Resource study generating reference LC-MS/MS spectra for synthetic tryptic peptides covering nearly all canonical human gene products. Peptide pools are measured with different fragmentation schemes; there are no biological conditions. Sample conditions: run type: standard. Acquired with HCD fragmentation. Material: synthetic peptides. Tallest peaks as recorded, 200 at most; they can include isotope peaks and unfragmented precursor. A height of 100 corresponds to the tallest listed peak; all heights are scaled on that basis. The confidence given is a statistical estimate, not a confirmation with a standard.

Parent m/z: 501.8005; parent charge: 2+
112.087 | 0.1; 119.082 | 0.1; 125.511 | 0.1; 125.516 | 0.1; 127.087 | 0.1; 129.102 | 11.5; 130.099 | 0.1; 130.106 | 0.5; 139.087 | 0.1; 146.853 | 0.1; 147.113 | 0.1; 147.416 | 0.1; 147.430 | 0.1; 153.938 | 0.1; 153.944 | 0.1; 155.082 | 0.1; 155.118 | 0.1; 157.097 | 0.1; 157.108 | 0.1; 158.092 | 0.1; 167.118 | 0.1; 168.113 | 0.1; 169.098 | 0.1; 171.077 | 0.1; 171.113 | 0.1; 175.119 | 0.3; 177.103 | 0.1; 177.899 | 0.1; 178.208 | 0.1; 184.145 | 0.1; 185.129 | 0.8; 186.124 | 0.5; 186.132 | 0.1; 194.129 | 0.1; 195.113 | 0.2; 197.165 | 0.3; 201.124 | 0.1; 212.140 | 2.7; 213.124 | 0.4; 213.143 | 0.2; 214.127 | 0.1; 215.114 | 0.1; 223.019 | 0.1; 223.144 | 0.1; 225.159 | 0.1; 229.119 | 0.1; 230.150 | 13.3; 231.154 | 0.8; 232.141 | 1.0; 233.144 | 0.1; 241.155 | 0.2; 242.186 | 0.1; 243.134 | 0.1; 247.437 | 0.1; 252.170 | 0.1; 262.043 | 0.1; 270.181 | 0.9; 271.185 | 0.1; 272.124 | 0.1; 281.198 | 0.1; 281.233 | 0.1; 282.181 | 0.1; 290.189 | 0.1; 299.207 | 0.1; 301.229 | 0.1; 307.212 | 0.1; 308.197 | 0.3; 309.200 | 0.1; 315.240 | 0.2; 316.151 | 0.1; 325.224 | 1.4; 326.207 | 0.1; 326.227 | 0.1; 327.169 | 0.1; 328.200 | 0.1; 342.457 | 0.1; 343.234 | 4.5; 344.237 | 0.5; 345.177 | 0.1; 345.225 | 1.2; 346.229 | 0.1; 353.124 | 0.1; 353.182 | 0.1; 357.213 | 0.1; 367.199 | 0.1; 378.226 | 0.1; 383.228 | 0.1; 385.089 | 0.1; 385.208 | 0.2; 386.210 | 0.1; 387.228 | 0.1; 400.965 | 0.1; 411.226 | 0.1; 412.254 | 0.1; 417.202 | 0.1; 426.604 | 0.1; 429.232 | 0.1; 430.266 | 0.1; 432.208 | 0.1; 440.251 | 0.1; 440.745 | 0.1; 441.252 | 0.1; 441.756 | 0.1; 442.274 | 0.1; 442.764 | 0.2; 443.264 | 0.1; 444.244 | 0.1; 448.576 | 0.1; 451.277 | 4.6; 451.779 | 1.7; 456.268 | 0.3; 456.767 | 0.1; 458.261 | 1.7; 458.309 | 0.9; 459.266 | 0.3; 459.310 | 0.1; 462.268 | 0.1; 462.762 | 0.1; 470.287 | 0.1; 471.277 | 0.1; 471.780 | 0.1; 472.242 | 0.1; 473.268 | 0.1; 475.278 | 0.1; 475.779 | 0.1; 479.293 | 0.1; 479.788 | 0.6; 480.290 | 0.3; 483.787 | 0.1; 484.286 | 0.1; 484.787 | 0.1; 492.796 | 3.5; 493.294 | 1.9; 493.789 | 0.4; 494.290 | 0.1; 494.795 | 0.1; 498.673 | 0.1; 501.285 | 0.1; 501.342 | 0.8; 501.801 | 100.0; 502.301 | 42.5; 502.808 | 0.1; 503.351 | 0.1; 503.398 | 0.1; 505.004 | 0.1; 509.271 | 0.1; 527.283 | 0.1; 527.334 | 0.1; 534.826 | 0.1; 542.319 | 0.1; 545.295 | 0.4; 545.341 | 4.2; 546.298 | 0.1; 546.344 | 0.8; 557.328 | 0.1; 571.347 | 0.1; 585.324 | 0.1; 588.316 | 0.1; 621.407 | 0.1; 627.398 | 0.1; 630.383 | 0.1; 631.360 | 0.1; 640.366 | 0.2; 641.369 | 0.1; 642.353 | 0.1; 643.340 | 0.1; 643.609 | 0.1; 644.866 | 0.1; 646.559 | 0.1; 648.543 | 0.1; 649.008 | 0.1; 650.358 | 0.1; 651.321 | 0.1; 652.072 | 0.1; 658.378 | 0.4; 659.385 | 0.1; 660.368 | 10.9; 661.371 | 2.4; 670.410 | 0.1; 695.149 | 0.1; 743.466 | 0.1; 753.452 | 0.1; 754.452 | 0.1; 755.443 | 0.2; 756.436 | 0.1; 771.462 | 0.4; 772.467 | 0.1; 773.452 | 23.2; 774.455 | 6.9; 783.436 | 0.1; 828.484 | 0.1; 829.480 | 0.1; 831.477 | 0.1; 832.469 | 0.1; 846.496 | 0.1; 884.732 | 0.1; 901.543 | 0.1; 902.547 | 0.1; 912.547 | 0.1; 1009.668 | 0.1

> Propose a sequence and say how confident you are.
TKIDSLLGR, secure, 99%

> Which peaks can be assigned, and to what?
- imm. R-NH3, 112.09
- y1-H2O, 157.11
- y1-NH3, 158.09
- int LG, 171.11
- y1, 175.12
- int SL, 201.12
- b2-H2O, 212.14
- b2-NH3, 213.12
- b2-H2O M+1, 213.14
- b2-NH3 M+1, 214.13
- y2-NH3, 215.11
- int ID, 229.12
- b2, 230.15
- b2 M+1, 231.15
- y2, 232.14
- y2 M+1, 233.14
- int KI, 242.19
- a3, 315.24
- int IDS, 316.15
- b3-H2O, 325.22
- b3-NH3, 326.21
- b3-H2O M+1, 326.23
- y3-NH3, 328.20
- b3, 343.23
- b3 M+1, 344.24
- y3, 345.23
- y3 M+1, 346.23
- int KID, 357.21
- y7-H2O^2, 378.23
- y7^2, 387.23
- int IDSL, 429.23
- a4, 430.27
- b4-H2O, 440.25
- b4-H2O M+1, 441.25
- y8-H2O^2, 442.27
- y8-NH3^2, 442.76
- y8-NH3^2 M+1, 443.26
- int KIDS, 444.24
- y8^2, 451.28
- y8^2 M+1, 451.78
- b4, 458.26
- y4, 458.31
- b4 M+1, 459.27
- y4 M+1, 459.31
- p-H2O^2, 492.80
- p-H2O^2 M+1, 493.29
- p^2, 501.80
- p^2 M+1, 502.30
- b5-H2O, 527.28
- y5-H2O, 527.33
- b5, 545.30
- y5, 545.34
- b5 M+1, 546.30
- y5 M+1, 546.34
- a6, 630.38
- b6-H2O, 640.37
- b6-H2O M+1, 641.37
- y6-H2O, 642.35
- y6-NH3, 643.34
- b6, 658.38
- b6 M+1, 659.39
- y6, 660.37
- y6 M+1, 661.37
- a7, 743.47
- b7-H2O, 753.45
- b7-H2O M+1, 754.45
- y7-H2O, 755.44
- b7, 771.46
- b7 M+1, 772.47
- y7, 773.45
- y7 M+1, 774.46
- b8, 828.48
- b8 M+1, 829.48
- y8, 901.54
- y8 M+1, 902.55

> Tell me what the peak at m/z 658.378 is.
The m/z 658.378 peak is b6, meaning the first 6 residues (TKIDSL), charge 1+.

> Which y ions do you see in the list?
y1, y2, y3, y4, y5, y6, y7 and y8.

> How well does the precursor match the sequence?
Theory gives m/z 501.8007; the error is then -0.5 ppm.

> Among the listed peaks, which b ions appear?
b2, b3, b4, b5, b6, b7 and b8.